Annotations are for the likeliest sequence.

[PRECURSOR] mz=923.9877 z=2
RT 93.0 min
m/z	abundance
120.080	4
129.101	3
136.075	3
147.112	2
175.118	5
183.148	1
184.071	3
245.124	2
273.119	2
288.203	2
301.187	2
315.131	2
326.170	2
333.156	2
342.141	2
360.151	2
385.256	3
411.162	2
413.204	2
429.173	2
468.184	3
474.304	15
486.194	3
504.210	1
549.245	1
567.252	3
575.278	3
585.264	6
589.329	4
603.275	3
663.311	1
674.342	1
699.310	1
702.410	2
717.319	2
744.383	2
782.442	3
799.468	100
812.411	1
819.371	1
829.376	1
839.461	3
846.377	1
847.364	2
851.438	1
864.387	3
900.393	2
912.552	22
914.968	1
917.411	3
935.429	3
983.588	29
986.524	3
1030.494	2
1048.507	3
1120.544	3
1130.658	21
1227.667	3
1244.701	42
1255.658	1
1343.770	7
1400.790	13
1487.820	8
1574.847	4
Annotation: y1 175.118; y2 288.203; y4 474.304; y5 589.329; y6 702.410; y7 799.468; y8 912.552; y9 983.588; y10 1130.658; y11 1244.701; y12 1343.770; y13 1400.790; y14 1487.820; y15 1574.847; b4 273.119; b5 360.151; b7 504.210; b8 603.275; b9 717.319; b10 864.387; b11 935.429; b12 1048.507; y7-NH3 782.442; y11-NH3 1227.667; b3-H2O 184.071; b5-H2O 342.141; b6-H2O 429.173; b7-H2O 486.194; b8-H2O 585.264; b9-H2O 699.310; b10-H2O 846.377; b10-NH3 847.364; b11-H2O 917.411; b12-H2O 1030.494; a4 245.124; a8 575.278; int PID 326.170; int NFA 333.156; int PIDS 413.204; imm(F) 120.080
Candidates:
  GSGASSGVNFAIPIDSVIR [high]
PTMs: none
Formula: C80H131N23O27
Monoisotopic mass: 1845.9585 Da
Bonds covered: 14 of 18
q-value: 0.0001
From protein: Protease Do-like 5 (KIW84_015113, A0A9D5BPN0)
Residues: 277-295
Taxon: Pisum sativum
Residues whose order the peaks leave open: G1-A4, S16-V17

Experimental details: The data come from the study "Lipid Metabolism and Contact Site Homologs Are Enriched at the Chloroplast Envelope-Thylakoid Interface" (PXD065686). The sample was prepared from Lathyrus oleraceus. Sample details: material: chloroplast membrane fraction; extract: sucrose gradient membrane fraction, in-gel tryptic digest. The protease used was trypsin. The instrument used was Orbitrap Eclipse.